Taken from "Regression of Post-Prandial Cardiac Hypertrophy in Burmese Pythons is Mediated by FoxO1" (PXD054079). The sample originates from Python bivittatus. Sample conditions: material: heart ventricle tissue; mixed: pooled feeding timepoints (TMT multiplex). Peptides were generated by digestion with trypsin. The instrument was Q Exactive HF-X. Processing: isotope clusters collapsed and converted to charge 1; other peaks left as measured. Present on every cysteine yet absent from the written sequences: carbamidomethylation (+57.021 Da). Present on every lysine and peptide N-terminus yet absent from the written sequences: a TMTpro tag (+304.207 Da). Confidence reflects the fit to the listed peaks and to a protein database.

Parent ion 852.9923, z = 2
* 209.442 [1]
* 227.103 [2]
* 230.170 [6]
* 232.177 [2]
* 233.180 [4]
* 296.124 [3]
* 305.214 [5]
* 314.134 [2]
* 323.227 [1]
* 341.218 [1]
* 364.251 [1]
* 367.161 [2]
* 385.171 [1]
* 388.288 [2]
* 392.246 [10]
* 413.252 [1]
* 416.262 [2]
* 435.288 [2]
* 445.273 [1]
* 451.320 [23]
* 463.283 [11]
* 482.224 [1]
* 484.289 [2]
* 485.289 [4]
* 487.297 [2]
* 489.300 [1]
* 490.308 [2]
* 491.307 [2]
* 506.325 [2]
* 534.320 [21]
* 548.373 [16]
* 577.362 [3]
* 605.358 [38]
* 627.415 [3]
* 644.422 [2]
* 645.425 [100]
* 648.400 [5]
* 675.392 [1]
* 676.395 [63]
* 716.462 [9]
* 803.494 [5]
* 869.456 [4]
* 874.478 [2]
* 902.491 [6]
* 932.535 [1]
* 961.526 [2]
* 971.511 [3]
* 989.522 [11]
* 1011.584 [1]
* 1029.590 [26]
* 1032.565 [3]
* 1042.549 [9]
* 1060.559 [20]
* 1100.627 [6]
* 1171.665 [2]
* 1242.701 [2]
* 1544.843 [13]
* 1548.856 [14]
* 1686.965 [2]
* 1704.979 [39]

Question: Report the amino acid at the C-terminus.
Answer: K, lysine.

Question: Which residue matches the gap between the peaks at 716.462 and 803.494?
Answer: The difference is 87.032, which corresponds to serine (S), residue mass 87.032.

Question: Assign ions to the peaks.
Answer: y1 +K = 451.32; y2 +P = 548.37; y3 +P = 645.43; y4 +A = 716.46; y5 +S = 803.49; y6 +E = 932.54; y7 +P = 1029.59; y8 +A = 1100.63; y9 +A = 1171.67; y10 +A = 1242.70; b1 +S = 392.25; b2 +A = 463.28; b3 +A = 534.32; b4 +A = 605.36; b5 +A = 676.40; b7 +PE = 902.49; b8 +S = 989.52; b9 +A = 1060.56; y3-H2O = 627.42; y7-H2O = 1011.58; b2-H2O = 445.27; b8-H2O = 971.51; b9-H2O = 1042.55; a1 = 364.25; a2 = 435.29; a3 = 506.33; a4 = 577.36; a5 = 648.40; a8 = 961.53; a9 = 1032.57; precursor = 1704.98; internal-PE = 227.10; internal-PES-H2O = 296.12; internal-PES = 314.13; internal-APES = 385.17; internal-PESAP = 482.22; whole tag = 305.21

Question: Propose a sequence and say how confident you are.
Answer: SAAAAPESAPPK 99%

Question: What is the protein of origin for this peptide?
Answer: NADH dehydrogenase [ubiquinone] flavoprotein 1, mitochondrial (NDUFV1, A0A9F2WE51), residues 20 to 31.

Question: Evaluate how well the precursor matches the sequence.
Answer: From the calculated m/z, 852.9924, an error of -0.2 ppm follows.

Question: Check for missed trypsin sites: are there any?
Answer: Missed cleavages: none.

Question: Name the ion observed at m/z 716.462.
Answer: m/z 716.462 is labelled y4, which refers to the last 4 residues (APPK), charge 1+.